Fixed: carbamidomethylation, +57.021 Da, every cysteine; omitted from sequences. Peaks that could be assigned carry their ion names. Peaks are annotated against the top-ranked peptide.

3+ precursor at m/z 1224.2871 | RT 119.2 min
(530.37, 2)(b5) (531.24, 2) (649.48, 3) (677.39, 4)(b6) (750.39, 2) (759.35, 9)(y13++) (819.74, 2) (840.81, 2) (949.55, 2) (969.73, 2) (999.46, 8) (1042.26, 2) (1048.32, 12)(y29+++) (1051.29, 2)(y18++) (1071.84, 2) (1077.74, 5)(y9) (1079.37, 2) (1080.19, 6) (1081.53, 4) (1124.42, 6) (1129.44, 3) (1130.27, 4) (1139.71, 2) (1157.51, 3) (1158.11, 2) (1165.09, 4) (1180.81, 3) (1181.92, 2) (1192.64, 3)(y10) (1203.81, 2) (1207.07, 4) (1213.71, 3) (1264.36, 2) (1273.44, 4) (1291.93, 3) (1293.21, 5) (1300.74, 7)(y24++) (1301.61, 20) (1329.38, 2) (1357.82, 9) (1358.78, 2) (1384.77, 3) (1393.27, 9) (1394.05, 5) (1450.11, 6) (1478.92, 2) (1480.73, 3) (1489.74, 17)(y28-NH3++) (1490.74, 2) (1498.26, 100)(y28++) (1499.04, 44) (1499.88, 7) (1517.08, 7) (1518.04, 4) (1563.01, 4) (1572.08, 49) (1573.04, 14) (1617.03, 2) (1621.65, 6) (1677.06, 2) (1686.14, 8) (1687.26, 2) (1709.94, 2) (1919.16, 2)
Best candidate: SDVEVFPIALGTNAVGGHNLYPNLDEEQGK[+8.0142]DVVR[+10.0083]
Confidence in the match: 0.90
Modified residues: a heavy SILAC label on K30 and a heavy SILAC label on R34
Calculated mass: 3669.8394 Da
Explained intensity: 34%
Protein match: Aldo/keto reductase family protein (NWMN_0572, A0A0H3KB88)
Taxon: Staphylococcus aureus
Measured neutral mass: 3669.839 Da

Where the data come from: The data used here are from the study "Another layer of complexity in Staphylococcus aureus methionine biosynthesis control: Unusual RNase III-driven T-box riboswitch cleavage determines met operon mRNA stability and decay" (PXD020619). Sampled organism(s): Staphylococcus aureus subsp. aureus str. Newman. Proteins were proteolysed with trypsin. Peptides were fragmented with CID. Fragment masses are of low resolution, good to about 0.5 m/z.